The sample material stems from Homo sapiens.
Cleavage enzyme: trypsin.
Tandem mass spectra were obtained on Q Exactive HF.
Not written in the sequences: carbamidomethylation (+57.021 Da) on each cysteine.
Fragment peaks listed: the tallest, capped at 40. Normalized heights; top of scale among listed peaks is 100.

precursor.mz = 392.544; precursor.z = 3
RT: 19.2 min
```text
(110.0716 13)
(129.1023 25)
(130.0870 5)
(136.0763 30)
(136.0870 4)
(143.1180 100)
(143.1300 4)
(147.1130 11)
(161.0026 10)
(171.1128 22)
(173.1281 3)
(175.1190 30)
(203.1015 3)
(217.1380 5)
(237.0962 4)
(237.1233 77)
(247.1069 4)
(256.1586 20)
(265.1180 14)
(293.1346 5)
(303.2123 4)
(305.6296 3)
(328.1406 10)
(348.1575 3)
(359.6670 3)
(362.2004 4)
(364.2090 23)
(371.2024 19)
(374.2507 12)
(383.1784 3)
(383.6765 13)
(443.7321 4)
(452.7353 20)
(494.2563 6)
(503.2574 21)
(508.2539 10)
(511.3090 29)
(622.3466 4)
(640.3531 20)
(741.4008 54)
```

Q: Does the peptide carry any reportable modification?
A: No, none.

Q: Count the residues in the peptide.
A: 10 residues.

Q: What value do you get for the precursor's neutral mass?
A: 1174.610 Da. Working: subtract the proton mass 1.00728 from the m/z, then multiply by 3.

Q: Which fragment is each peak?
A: 175.1190 -> y1, 303.2123 -> y2, 374.2507 -> y3, 511.3090 -> y4, 256.1586 -> y4(2+), 640.3531 -> y5, 741.4008 -> y6, 371.2024 -> y6(2+), 452.7353 -> y7(2+), 503.2574 -> y8(2+), 171.1128 -> b2, 622.3466 -> y5-H2O, 362.2004 -> y6-H2O(2+), 443.7321 -> y7-H2O(2+), 494.2563 -> y8-H2O(2+), 143.1180 -> a2, 237.1233 -> TY-CO internal, 247.1069 -> TY-H2O internal, 265.1180 -> TY internal, 110.0716 -> immonium H, 136.0763 -> immonium Y

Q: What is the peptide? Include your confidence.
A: AVTYTEHAKR (0.99)

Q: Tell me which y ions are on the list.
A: y1, y2, y3, y4, y5, y6, y7 and y8.